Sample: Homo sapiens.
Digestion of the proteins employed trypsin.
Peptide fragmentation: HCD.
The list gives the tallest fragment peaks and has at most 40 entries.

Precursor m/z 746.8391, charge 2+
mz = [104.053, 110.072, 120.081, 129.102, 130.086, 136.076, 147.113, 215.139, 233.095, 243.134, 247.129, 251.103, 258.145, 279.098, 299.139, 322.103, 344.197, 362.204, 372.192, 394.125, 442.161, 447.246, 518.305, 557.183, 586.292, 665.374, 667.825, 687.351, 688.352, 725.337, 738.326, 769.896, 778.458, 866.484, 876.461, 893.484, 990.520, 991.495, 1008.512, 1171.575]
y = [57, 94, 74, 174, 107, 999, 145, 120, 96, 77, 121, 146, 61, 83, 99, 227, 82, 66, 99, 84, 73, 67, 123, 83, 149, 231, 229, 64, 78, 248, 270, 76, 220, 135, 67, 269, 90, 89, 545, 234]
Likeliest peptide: [Carbamyl]-DYYDDLFRSQK (confident)
Chemical formula: C66H93N17O23 | Calculated mass: 1491.6630 Da | Mass error: +0.4 ppm | Share of listed intensity explained: 74% | Organism: Homo sapiens | Residues the ladder does not order: S9-Q10
Assignments: 120.081 is immonium F, 129.102 is y1-H2O, 130.086 is y1-NH3, 136.076 is immonium Y, 147.113 is y1, 251.103 is internal-YD-CO, 258.145 is y2-NH3, 279.098 is internal-YD, 322.103 is b2, 344.197 is y3-H2O, 362.204 is y3, 394.125 is internal-YDD, 442.161 is internal-YYD, 447.246 is y7²⁺, 518.305 is y4, 586.292 is y9²⁺, 665.374 is y5, 667.825 is y10²⁺, 738.326 is precursor-NH3²⁺, 778.458 is y6, 876.461 is y7-NH3, 893.484 is y7, 1008.512 is y8, 1171.575 is y9